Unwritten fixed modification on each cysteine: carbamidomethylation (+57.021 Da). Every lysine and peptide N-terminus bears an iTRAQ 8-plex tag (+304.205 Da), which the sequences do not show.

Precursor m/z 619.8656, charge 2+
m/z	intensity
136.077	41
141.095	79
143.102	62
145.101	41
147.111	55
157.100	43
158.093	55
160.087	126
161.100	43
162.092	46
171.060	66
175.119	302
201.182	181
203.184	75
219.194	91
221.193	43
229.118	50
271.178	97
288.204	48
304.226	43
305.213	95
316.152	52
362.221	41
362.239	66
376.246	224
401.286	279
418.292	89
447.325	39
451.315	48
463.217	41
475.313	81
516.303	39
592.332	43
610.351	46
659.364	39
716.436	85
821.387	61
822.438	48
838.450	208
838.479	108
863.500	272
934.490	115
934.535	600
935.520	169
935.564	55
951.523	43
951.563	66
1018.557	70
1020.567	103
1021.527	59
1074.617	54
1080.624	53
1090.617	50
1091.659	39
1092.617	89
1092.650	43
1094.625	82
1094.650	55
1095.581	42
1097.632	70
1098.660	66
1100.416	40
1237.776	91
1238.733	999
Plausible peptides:
1. AFSIDIIR (prob. 90%)
Elemental formula: C50[13C]7H95N14[15N]O15
Precursor mass error: -13.8 ppm
Matched intensity: 29%
Backbone bonds with an ion: 6 of 7
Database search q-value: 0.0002
Source protein: Microtubule-actin cross-linking factor 1, isoforms 6/7 (Macf1, Q69ZZ9)
Location: 1638-1645
Organism: Mus musculus
Order not fixed by the main ion series: I4-D5
Fragment ions:
* 158.093 = y1-NH3
* 175.119 = y1
* 271.178 = y2-NH3
* 288.204 = y2
* 305.213 = whole tag
* 316.152 = int. SID
* 376.246 = b1
* 401.286 = y3
* 463.217 = int. FSID
* 592.332 = b3-H2O
* 610.351 = b3
* 716.436 = y6
* 838.450 = b5
* 863.500 = y7
* 951.563 = b6

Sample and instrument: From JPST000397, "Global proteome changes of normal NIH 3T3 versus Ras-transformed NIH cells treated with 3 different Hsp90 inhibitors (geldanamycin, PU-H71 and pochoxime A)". The sample comes from Mus musculus. The sample: material: cultured fibroblast cells; time: 24 h treatment; medium: DMEM with 10% fetal bovine serum; mixed in run: normal NIH-3T3 and Ras-transformed NIH-3T3 cells treated with vehicle (DMSO), geldanamycin, PU-H71 or pochoxime A. Digest: trypsin. The peptides were measured on TripleTOF 5600.